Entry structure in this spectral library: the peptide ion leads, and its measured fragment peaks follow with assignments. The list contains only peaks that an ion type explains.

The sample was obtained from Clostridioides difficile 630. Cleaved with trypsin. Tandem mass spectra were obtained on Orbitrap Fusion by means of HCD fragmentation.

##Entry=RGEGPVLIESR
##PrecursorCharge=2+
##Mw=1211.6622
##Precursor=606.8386
158.092(8) y1-NH3, 175.118(22) y1, 245.125(12) y2-NH3
262.151(100) y2, 343.170(13) b3, 568.321(9) a6
596.312(16) b6, 597.829(12) parent-H2O^2, 598.325(93) parent-NH3^2
709.397(27) b7, 822.486(13) b8, 870.499(19) y8
923.532(19) a9, 934.497(10) b9-NH3, 951.528(53) b9
1038.553(9) b10, 1039.538(9) y10-NH3, 1056.567(28) y10
Reliability: 0.99

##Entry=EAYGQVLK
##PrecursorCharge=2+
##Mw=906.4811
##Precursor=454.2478
147.113(46) y1, 173.092(36) a2, 183.076(22) b2-H2O
186.087(40) internal-GQ, 200.140(4) internal-QV-CO, 201.087(11) b2
221.092(9) internal-YG, 228.135(6) internal-QV, 242.186(7) y2-H2O
260.197(45) y2, 285.155(43) internal-GQV, 346.140(14) b3-H2O
349.150(51) internal-YGQ, 354.204(4) y6^2, 359.264(23) y3
381.212(4) y7-NH3^2, 398.240(7) internal-GQVL, 403.158(9) b4-H2O
448.221(13) internal-YGQV, 469.313(4) y4-H2O, 470.298(8) y4-NH3
487.326(5) y4, 527.320(10) y5-NH3, 544.346(100) y5
707.409(31) y6, 778.452(4) y7
Reliability: 0.99

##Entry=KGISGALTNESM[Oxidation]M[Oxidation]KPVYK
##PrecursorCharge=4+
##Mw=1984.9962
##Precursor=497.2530
147.113(24) y1, 169.096(5) b2-NH3, 216.098(19) internal-SGA
292.165(7) y2-H2O, 310.176(37) y2, 360.193(5) internal-PVY
364.722(4) b8^2, 392.215(25) y3-NH3, 443.259(20) b5
486.302(17) a6, 488.287(7) y4-H2O, 506.296(36) y4
508.251(10) y8^2, 514.298(100) b6, 563.764(6) y9-H2O^2
627.384(30) b7, 648.317(7) y11-CH4SO^2, 680.316(10) y11^2
710.420(7) b8-H2O, 781.421(8) y6, 1015.503(7) y8
Reliability: 0.90

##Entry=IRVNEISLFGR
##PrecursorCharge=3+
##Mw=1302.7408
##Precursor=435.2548
158.092(9) y1-NH3, 173.128(20) internal-IS-CO, 175.119(17) y1
201.124(11) internal-IS, 205.097(2) internal-FG, 215.114(12) y2-NH3
232.140(12) y2, 233.165(4) internal-LF-CO, 242.155(2) b4^2
244.092(2) internal-NE, 253.166(16) b2-NH3, 261.160(2) internal-LF
270.192(8) b2, 306.677(3) b5^2, 341.265(2) a3
343.160(2) internal-VNE, 348.191(2) internal-SLF, 352.233(3) b3-NH3
362.182(19) y3-NH3, 369.260(3) b3, 379.209(48) y3
455.312(5) a4, 466.277(3) b4-NH3, 475.267(2) y4-NH3
483.304(30) b4, 492.293(24) y4, 499.263(5) internal-RVNE
562.301(3) y5-NH3, 579.325(99) y5, 584.352(71) a5
594.334(3) b5-H2O, 595.319(4) b5-NH3, 612.347(100) b5
692.410(4) y6, 697.439(5) a6, 725.427(4) b6
784.468(4) a7, 794.452(12) b7-H2O, 812.459(5) b7
Reliability: 0.99

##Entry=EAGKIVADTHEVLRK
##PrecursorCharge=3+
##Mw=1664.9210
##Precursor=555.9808
147.112(11) y1, 173.092(30) a2, 183.076(18) b2-H2O
186.124(68) internal-GK, 239.113(31) internal-TH, 368.197(21) b4-H2O
391.237(41) y6^2, 416.294(17) y3, 441.762(78) y7^2
481.275(36) b5-H2O, 499.281(24) b5, 515.366(47) y4
534.791(40) y9^2, 549.979(42) parent-H2O^3, 575.326(15) y10-H2O^2
584.330(64) y10^2, 640.868(40) y11^2, 644.408(100) y5
733.432(17) y13^2, 766.409(16) b8-H2O, 781.467(23) y6
1068.576(29) y9
Reliability: 0.99